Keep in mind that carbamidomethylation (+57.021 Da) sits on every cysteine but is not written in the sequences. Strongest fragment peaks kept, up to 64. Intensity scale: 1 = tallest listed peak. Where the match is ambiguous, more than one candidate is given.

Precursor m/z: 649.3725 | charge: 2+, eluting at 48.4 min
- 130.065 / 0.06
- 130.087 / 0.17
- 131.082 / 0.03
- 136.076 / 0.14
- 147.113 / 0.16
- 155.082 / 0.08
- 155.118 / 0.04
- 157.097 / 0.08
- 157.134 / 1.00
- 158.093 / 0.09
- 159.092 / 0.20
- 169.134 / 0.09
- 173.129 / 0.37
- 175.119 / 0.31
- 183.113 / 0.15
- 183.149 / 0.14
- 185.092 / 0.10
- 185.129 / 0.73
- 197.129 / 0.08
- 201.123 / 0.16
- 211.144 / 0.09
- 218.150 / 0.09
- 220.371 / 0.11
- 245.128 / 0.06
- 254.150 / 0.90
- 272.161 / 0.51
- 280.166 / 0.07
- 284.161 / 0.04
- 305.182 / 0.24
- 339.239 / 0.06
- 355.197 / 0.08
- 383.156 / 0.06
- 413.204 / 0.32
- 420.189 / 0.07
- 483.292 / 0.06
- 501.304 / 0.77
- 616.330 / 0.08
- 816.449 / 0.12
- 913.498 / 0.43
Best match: AISLPSLDPVSAK (99%)
PTMs: none
Theoretical neutral mass: 1296.7289 Da
Precursor mass error: +1.2 ppm
Explained intensity: 77%
Bonds covered: 9 of 12
Precursor neutral mass: 1296.730 Da
Order not shown by the fragments: A1-I2, S6-L7, P9-V10
Peak labels:
- 130.065 / 0.06 ?
- 130.087 / 0.17 y1-NH3
- 131.082 / 0.03 ?
- 136.076 / 0.14 ?
- 147.113 / 0.16 y1
- 155.082 / 0.08 ?
- 155.118 / 0.04 ?
- 157.097 / 0.08 PS-CO internal
- 157.134 / 1.00 a2
- 158.093 / 0.09 ?
- 159.092 / 0.20 ?
- 169.134 / 0.09 PV-CO internal
- 173.129 / 0.37 ?
- 175.119 / 0.31 ?
- 183.113 / 0.15 ?
- 183.149 / 0.14 LP-CO internal
- 185.092 / 0.10 PS internal
- 185.129 / 0.73 b2
- 197.129 / 0.08 PV internal
- 201.123 / 0.16 y2-NH3
- 211.144 / 0.09 LP internal
- 218.150 / 0.09 y2
- 220.371 / 0.11 ?
- 245.128 / 0.06 ?
- 254.150 / 0.90 b3-H2O
- 272.161 / 0.51 b3
- 280.166 / 0.07 ?
- 284.161 / 0.04 PVS internal
- 305.182 / 0.24 y3
- 339.239 / 0.06 ?
- 355.197 / 0.08 PVSA internal
- 383.156 / 0.06 ?
- 413.204 / 0.32 PSLD internal
- 420.189 / 0.07 ?
- 483.292 / 0.06 y5-H2O
- 501.304 / 0.77 y5
- 616.330 / 0.08 y6
- 816.449 / 0.12 y8
- 913.498 / 0.43 y9

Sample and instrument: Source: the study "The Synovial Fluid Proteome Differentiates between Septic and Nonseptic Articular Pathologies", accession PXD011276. The biological source of the sample is Equus caballus. Conditions of this sample: material: synovial fluid; health: osteochondrosis; extract: ProteoMiner low-abundance protein enrichment, on-bead tryptic digest. The proteins had been digested by trypsin. The instrument in this experiment was Q Exactive.